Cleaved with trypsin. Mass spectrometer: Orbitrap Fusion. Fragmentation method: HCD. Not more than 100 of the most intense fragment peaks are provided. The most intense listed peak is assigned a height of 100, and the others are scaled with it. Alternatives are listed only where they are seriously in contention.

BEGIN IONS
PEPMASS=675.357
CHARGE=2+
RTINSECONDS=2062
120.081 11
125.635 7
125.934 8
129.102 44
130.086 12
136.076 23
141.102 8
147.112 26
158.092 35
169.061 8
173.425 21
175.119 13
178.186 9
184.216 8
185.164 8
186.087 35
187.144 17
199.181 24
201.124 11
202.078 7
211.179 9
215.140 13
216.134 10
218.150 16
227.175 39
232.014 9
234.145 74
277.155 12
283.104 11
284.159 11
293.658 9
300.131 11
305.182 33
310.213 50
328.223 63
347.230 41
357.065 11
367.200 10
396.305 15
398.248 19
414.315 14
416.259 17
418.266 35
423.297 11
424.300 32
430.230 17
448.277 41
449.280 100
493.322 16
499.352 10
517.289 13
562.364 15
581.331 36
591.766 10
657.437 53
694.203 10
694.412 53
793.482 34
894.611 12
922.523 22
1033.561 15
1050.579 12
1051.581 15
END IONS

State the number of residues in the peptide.
12 residues.

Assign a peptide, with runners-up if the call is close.
NANQEVLYLSAK (confidence 0.99)

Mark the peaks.
129.102 is y1-H2O; 130.086 is y1-NH3; 136.076 is Y immonium; 147.112 is y1; 158.092 is a2; 169.061 is b2-NH3; 186.087 is b2; 201.124 is y2-NH3; 218.150 is y2; 283.104 is b3-NH3; 300.131 is b3; 305.182 is y3; 418.266 is y4; 581.331 is y5; 694.412 is y6; 793.482 is y7; 922.523 is y8; 1033.561 is y9-NH3; 1050.579 is y9; 1051.581 is y9 iso1